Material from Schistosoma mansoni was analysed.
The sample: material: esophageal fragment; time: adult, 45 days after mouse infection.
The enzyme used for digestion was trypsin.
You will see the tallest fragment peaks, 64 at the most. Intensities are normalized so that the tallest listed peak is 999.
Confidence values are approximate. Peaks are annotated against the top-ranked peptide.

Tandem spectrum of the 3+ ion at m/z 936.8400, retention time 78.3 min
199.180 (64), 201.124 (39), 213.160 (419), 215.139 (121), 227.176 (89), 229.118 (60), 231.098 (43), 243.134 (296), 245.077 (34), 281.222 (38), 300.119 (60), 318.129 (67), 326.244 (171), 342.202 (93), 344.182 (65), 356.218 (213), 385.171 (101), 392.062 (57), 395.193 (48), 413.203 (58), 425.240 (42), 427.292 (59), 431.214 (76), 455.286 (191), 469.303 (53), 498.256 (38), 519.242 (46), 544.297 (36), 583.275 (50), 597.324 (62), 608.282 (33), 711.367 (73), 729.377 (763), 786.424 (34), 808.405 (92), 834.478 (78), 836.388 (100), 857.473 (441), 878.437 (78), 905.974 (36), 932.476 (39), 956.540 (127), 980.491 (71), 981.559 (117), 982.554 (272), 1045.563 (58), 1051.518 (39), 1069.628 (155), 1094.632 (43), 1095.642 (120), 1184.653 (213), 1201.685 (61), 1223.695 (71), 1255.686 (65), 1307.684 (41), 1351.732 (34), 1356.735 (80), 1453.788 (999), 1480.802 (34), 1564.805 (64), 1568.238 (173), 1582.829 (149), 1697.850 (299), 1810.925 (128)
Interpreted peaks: y4 519.242, y6 +PL 729.377, y7 +K 857.473, y8 +V 956.540, y9 +L 1069.628, y10 +D 1184.653, y11 +A 1255.686, y12 +T 1356.735, y13 +P 1453.788, y14 +E 1582.829, y15 +D 1697.850, y16 2+ +L 905.974, b2 +VL 213.160, b3 +L 326.244, b4 +E 455.286, y6-H2O 711.367, a4 427.292, int LL-CO 199.180, int LS 201.124, int LE-CO 215.139, int LL 227.176, int LD 229.118, int TE 231.098, int LE 243.134, int DE 245.077, int STE-H2O 300.119, int STE 318.129, int LLD 342.202, int TEL 344.182, int LLE 356.218, int PTAD 385.171, int ELST 431.214, int LLEL 469.303, int PTADL 498.256, int PLEQD 583.275, int PTADLV 597.324
Proposed sequence: VLLELSTELLDEPTADLVKPLEQDK 99%
Modified residues: none; Elemental formula: C125H210N28O44; Calculated monoisotopic mass: 2807.5056 Da; Precursor mass error: -2.6 ppm; Explained intensity: 74%; Bonds covered: 15 of 24; Neutral mass: 2807.498 Da; Residues the ladder does not order: V1-L2, L5-L9, P20-L21, E22-K25